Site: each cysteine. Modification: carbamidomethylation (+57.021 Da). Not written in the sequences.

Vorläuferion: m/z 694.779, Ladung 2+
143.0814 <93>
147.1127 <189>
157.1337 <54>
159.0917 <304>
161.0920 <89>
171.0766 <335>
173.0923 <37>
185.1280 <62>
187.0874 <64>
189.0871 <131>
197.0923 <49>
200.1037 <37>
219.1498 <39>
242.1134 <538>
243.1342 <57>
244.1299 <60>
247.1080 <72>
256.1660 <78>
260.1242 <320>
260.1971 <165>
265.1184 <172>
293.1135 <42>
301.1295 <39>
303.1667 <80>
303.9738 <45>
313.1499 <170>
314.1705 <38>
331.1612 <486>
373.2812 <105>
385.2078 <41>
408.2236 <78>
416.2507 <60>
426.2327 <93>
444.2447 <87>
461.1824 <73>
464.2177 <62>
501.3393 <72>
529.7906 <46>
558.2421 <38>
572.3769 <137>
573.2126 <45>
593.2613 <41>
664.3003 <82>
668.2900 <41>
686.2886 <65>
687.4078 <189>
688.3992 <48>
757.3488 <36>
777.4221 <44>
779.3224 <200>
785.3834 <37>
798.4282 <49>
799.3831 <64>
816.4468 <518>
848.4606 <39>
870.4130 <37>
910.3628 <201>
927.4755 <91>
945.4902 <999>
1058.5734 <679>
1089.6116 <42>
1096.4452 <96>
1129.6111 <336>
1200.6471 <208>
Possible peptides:
1. EYWMDAEGEMK 98%
Molecular formula: C60H85N13O21S2; Theoretical neutral mass: 1387.5424 Da; Matched intensity: 16%; Bond coverage: 7 of 10; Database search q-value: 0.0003; Source protein: Activated RNA polymerase II transcriptional coactivator p15 (SUB1, A0A3Q1MMQ9); Location: 127-137; Species: Bos taurus
Annotation: y1 (147.1127); y4 (464.2177); y5 (593.2613); y6 (664.3003); y7 (779.3224); y8 (910.3628); y9 (1096.4452); b2 (293.1135); b3-H2O (461.1824); a2 (265.1184); Imm-W (159.0917)

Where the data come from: The biological material was derived from Bos taurus. Recorded for this sample: material: testes parenchyma. Proteolysis was carried out with trypsin. For these measurements the instrument was Q Exactive and fragmentation was done by HCD.